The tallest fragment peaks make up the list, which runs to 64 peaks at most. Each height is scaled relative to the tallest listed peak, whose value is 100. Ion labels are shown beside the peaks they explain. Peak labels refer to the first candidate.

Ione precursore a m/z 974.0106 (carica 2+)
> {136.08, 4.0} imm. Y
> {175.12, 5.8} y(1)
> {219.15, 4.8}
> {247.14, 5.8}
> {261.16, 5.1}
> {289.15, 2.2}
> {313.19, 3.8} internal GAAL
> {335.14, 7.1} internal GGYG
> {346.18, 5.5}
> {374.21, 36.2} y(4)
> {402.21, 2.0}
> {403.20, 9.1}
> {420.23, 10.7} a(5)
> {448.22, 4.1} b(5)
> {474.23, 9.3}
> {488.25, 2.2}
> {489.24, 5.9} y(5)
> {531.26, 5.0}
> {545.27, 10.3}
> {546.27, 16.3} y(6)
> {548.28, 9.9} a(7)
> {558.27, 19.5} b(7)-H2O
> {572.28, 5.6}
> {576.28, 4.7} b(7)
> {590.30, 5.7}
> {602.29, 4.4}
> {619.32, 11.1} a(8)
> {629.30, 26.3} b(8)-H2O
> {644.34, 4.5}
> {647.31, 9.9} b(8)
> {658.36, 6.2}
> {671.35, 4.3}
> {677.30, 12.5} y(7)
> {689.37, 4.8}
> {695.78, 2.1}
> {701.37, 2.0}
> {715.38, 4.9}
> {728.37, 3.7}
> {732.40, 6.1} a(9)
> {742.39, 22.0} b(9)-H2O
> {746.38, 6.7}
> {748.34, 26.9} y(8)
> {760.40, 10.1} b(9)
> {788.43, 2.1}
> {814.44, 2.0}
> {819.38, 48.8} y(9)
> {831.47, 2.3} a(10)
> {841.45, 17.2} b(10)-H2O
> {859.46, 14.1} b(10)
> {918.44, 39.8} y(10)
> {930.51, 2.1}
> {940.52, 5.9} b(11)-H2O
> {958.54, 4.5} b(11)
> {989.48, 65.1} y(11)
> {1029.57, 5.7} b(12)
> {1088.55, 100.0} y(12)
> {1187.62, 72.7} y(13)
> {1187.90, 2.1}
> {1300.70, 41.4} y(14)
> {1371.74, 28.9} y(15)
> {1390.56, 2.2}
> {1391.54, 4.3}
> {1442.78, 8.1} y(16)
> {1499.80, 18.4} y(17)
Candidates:
#1 GLGGYGAALVVAVAAMGDAGAR - 99%
Modifications: none; Elemental formula: C84H139N25O26S; Theoretical neutral mass: 1946.0044 Da; Precursor error: +1.2 ppm; Explained intensity: 85%; Backbone bonds with an ion: 15 of 21; Protein match: Monocarboxylate transporter 11 (SLC16A11, Q8NCK7); Position in protein: 273-294; Taxon: Homo sapiens

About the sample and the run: The sample was taken from Homo sapiens. Enzyme used for proteolysis: trypsin. Fragmented by HCD.